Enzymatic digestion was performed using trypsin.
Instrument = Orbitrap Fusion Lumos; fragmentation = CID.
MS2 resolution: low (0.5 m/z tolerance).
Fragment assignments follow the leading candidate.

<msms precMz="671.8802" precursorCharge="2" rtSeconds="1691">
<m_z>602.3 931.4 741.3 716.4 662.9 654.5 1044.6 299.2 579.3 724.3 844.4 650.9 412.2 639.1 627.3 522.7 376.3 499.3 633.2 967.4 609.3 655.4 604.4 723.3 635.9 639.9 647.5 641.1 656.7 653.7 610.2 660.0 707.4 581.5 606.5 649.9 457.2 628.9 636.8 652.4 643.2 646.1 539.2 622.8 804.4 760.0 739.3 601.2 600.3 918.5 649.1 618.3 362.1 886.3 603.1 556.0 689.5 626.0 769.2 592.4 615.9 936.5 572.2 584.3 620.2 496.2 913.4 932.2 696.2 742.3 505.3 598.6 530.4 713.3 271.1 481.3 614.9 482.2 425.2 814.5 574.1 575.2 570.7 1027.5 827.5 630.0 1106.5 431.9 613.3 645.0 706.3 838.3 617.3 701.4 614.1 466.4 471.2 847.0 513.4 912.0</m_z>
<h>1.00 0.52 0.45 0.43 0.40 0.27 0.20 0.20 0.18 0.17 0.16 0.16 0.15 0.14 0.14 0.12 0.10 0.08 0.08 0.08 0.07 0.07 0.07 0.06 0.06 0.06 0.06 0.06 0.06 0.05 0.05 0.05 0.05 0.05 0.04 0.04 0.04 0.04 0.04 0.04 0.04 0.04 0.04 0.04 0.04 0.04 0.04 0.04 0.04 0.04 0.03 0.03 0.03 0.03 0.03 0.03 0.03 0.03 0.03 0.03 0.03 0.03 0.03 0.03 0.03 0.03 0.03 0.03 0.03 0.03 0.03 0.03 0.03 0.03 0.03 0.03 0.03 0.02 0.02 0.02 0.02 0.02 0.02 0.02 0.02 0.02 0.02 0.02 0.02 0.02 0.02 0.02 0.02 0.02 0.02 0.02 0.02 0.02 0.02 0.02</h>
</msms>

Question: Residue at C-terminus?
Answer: It is lysine (K).

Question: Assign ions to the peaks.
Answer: 271.1 [a3]; 299.2 [b3]; 376.3 [y1]; 412.2 [b4]; 481.3 [b5-H2O]; 499.3 [b5]; 505.3 [y2]; 522.7 [y7++]; 579.3 [y8++]; 584.3 [y3-H2O]; 602.3 [y3]; 609.3 [b6-H2O]; 627.3 [b6]; 662.9 [precursor-H2O++]; 716.4 [y4]; 723.3 [b7-H2O]; 724.3 [b7-NH3]; 741.3 [b7]; 742.3 [b7 isotope]; 827.5 [y5-NH3]; 844.4 [y5]; 931.4 [y6]; 967.4 [b9]; 1044.6 [y7]

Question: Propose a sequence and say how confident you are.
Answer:
#1 NALLSQNPEK(tmt) (confidence 0.99)